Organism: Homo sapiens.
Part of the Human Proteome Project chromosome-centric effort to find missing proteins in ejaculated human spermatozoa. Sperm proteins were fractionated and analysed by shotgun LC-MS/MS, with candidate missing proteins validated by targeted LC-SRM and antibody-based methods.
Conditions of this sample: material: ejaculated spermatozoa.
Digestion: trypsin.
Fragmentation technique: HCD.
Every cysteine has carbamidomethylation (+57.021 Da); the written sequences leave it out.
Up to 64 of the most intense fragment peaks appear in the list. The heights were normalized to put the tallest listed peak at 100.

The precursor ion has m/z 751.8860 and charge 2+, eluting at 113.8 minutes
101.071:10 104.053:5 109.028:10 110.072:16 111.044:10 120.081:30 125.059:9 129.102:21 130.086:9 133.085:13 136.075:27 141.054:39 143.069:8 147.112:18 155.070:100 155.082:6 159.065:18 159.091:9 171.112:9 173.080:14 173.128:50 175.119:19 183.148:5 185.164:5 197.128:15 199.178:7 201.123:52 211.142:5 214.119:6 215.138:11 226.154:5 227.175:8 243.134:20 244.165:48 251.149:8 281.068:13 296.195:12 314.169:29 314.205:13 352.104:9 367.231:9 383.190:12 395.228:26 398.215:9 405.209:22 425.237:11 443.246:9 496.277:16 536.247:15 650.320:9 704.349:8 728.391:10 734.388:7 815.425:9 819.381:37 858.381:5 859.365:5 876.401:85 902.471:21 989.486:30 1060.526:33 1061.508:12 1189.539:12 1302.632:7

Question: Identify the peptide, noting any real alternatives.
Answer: SILEALGPWMNSGK
ID confidence: 99%

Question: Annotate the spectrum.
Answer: M immonium at 104.053; y(1)-H2O at 129.102; y(1)-NH3 at 130.086; y(1) at 147.112; W immonium at 159.091; a(2) at 173.128; b(2) at 201.123; b(3)-H2O at 296.195; internal LEA at 314.169; b(3) at 314.205; y(4) at 405.209; b(4)-H2O at 425.237; b(4) at 443.246; b(5)-H2O at 496.277; y(5) at 536.247; y(7) at 819.381; y(8)-H2O at 858.381; y(8)-NH3 at 859.365; y(8) at 876.401; y(9) at 989.486; y(10) at 1060.526; y(12) at 1302.632

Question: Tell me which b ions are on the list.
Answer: b2, b3 and b4.

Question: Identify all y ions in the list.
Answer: y1, y4, y5, y7, y8, y9, y10 and y12.